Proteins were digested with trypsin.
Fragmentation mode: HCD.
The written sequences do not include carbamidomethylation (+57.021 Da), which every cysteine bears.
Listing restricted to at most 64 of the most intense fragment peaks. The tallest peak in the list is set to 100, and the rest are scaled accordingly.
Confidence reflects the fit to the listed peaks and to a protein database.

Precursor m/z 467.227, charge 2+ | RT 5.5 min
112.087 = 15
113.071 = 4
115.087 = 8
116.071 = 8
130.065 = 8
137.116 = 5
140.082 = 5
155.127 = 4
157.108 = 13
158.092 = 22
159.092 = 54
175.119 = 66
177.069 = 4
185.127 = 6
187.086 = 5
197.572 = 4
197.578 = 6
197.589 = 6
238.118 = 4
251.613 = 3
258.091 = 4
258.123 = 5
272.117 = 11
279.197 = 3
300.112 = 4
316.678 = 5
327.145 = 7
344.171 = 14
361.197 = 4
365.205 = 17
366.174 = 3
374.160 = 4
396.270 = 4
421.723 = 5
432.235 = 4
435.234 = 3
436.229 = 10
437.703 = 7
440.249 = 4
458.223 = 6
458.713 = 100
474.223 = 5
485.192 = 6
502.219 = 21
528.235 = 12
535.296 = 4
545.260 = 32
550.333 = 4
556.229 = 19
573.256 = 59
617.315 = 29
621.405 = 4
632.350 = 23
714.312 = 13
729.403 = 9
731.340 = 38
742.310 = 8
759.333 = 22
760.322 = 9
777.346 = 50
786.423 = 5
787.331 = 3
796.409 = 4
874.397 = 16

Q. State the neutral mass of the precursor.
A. Subtract 1.00728 from the m/z and multiply the result by 2: 932.439 Da.

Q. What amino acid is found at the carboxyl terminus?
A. Arginine, written R.

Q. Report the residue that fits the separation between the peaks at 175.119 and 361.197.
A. Here the gap is 186.078, a match for tryptophan (W) with its residue mass of 186.079.

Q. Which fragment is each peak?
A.
112.09	immonium R-NH3
157.11	y(1)-H2O
158.09	y(1)-NH3
159.09	immonium W
175.12	y(1)
251.61	b(4)²⁺
258.12	int. AW
300.11	b(2)-NH3
344.17	y(2)-NH3
361.20	y(2)
374.16	b(3)
432.24	y(3)
458.22	precursor-H2O²⁺
458.71	precursor-NH3²⁺
474.22	a(4)
485.19	b(4)-NH3
502.22	b(4)
545.26	a(5)
556.23	b(5)-NH3
573.26	b(5)
617.32	y(5)
731.34	a(6)
742.31	b(6)-NH3
759.33	b(6)
760.32	y(6)-NH3
777.35	y(6)

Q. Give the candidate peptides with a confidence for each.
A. RCGQAWR (prob. 0.99)

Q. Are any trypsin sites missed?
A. It contains 1, located after R1.

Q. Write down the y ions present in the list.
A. y1, y2, y3, y5 and y6.

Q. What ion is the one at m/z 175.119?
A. m/z: 175.119 | Ion: y(1) | Description: the last residue (R), charge 1+